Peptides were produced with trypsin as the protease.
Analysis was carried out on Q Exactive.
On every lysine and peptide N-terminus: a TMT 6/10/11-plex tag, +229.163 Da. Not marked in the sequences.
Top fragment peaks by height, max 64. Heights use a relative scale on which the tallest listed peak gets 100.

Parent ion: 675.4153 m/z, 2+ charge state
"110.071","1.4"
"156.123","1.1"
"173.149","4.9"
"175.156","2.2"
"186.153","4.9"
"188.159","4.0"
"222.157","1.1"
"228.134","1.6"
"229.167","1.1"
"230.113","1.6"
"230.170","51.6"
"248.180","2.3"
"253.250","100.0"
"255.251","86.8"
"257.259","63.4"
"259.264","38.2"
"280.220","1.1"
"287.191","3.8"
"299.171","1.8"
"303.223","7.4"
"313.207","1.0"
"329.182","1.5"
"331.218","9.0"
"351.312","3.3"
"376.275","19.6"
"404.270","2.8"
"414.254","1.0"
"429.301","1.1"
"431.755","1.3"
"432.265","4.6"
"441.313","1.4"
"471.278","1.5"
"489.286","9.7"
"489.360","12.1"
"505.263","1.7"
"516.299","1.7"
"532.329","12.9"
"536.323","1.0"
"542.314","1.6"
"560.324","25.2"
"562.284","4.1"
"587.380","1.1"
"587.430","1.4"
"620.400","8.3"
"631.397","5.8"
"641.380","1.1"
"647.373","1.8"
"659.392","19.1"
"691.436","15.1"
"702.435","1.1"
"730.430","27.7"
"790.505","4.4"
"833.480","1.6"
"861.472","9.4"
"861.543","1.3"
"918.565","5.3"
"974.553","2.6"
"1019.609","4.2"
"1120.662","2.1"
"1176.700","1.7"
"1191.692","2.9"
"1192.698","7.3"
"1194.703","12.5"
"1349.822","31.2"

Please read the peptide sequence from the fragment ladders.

The precursor at m/z 675.4153, charge 2+, has a neutral mass of 1348.816 Da.

Starting from water plus a proton (19.018), the y series reads from the C-terminus:
y1 376.275: +357.257 = K(+229.16)
y2 489.360: +113.085 = L/I
y3 620.400: +131.040 = M
y4 691.436: +71.036 = A
y5 790.505: +99.069 = V
y6 861.543: +71.038 = A
y7 918.565: +57.022 = G
y8 1019.609: +101.044 = T
Remainder from the last y ion to MH+: 330.21 = T with the terminal +229.16

b series from the N-terminal end, starting value H+ (1.007):
b1 331.218: +330.211 = T with the terminal +229.16
b2 432.265: +101.047 = T
b3 489.286: +57.021 = G
b4 560.324: +71.038 = A
b5 659.392: +99.068 = V
b6 730.430: +71.038 = A
b7 861.472: +131.042 = M
b8 974.553: +113.081 = L/I
Going from the last b ion to the whole peptide (MH+ minus water): 357.26 = K(+229.16)

So the match is TTGAVAMLK, and its mass works out to 1348.815 Da. The ladders do not distinguish L from I.

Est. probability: 0.99
Fragment assignments:
mz,ion
228.134,int. GAV
230.113,int. TGA
230.170,whole tag
299.171,int. GAVA
303.223,a1+
329.182,int. TGAV
331.218,b1+
376.275,y1+
404.270,a2+
414.254,b2-H2O+
432.265,b2+
471.278,b3-H2O+
489.286,b3+
489.360,y2+
532.329,a4+
542.314,b4-H2O+
560.324,b4+
620.400,y3+
631.397,a5+
641.380,b5-H2O+
659.392,b5+
691.436,y4+
702.435,a6+
730.430,b6+
790.505,y5+
833.480,a7+
861.472,b7+
861.543,y6+
918.565,y7+
974.553,b8+
1019.609,y8+
1349.822,parent+